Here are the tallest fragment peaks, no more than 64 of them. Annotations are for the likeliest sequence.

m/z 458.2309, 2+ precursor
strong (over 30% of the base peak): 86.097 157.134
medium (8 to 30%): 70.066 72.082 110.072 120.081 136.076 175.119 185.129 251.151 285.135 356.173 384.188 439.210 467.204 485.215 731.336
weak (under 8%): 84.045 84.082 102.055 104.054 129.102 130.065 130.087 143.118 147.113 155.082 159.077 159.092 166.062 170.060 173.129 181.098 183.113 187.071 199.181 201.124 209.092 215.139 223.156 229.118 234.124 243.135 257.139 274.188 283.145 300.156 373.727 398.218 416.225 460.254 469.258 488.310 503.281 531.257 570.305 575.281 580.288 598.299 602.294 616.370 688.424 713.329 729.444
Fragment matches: y3+ +HLD 384.188 | y4+ +F 531.257 | y5+ +A 602.294 | y6+ +E 731.336 | b2+ +AL 185.129 | y2-H2O+ 229.118 | y6-H2O+ 713.329 | a2+ 157.134 | int(LE-CO) 215.139 | int(HL-CO) 223.156 | int(LE) 243.135 | int(HL) 251.151 | int(FH-CO) 257.139 | int(FH) 285.135 | int(AFH) 356.173 | int(FHL) 398.218 | int(AFHL) 469.258 | int(EAFH) 485.215 | immonium E-H2O 84.045 | immonium L/I 86.097 | immonium E 102.055 | immonium H 110.072 | immonium F 120.081
ID: ALEAFHLD (fairly confident)
PTMs: none | Protein match: Serine hydroxymethyltransferase (SMACR_03713, A0A8S9A4H1) | Neutral mass: 914.447 Da | Termini: one end was not made by the enzyme | Order not shown by the fragments: A1-L2, H6-D8

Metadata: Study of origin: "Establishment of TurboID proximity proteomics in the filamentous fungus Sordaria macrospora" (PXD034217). This one is from Sordaria macrospora. Sample details: material: mycelium; medium: Sordaria Westergaard's medium with 50 nM biotin and 40 mg/L arginine; time: 4 days growth; treatment: biotin boost 10 µM, 30 min; extract: biotin affinity purification (Strep-Tactin). Protease for the digest: trypsin. MS instrument: Q Exactive HF. Fragment peaks have been charge-reduced to 1+ wherever their charge could be determined.